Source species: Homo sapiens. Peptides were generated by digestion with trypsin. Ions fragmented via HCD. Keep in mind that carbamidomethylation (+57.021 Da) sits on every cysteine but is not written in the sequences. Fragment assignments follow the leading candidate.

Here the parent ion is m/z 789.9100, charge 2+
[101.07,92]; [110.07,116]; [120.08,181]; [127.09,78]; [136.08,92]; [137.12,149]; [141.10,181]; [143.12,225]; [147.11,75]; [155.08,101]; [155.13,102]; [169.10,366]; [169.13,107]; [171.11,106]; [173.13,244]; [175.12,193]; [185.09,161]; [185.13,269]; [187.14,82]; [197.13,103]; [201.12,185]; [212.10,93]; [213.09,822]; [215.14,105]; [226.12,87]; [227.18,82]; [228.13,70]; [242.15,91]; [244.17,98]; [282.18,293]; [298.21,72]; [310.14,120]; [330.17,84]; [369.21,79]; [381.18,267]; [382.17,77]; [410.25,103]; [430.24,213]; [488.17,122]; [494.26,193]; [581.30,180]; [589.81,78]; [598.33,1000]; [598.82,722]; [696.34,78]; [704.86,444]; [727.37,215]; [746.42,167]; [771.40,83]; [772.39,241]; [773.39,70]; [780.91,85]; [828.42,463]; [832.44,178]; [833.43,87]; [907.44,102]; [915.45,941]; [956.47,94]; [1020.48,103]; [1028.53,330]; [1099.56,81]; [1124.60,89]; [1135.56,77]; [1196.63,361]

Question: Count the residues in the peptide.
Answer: The peptide has 16 residues.

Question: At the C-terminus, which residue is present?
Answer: R = arginine.

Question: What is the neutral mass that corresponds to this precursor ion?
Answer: From (m/z − 1.00728) × 2 we get 1577.805 Da.

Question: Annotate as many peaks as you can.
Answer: 175.12 = y1 | 430.24 = y4 | 598.33 = y6 | 727.37 = y7 | 828.42 = y8 | 915.45 = y9 | 1028.53 = y10 | 1099.56 = y11 | 1196.63 = y12 | 598.82 = y12²⁺ | 704.86 = y14²⁺ | 171.11 = b2 | 581.30 = y6-NH3 | 589.81 = y12-H2O²⁺ | 696.34 = y14-NH3²⁺ | 143.12 = a2 | 780.91 = precursor-H2O²⁺ | 141.10 = int. PA-CO | 169.10 = int. PA | 173.13 = int. LS-CO | 185.09 = int. PD-CO | 185.13 = int. AL | 201.12 = int. LS | 213.09 = int. PD | 282.18 = int. PAL | 310.14 = int. PDP | 369.21 = int. PALS | 381.18 = int. PDPA | 494.26 = int. PDPAL

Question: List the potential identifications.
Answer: GLPDPALSTQ[Deamidated]PAPASR (prob. 0.99)

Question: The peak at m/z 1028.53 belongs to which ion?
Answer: m/z 1028.53 is assigned as y10, that is, the last 10 residues (LSTQPAPASR), charge 1+.

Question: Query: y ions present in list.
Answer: y1, y4, y6, y7, y8, y9, y10, y11, y12 and y14.

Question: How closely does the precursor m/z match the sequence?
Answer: Calc. m/z 789.9097, error +0.3 ppm.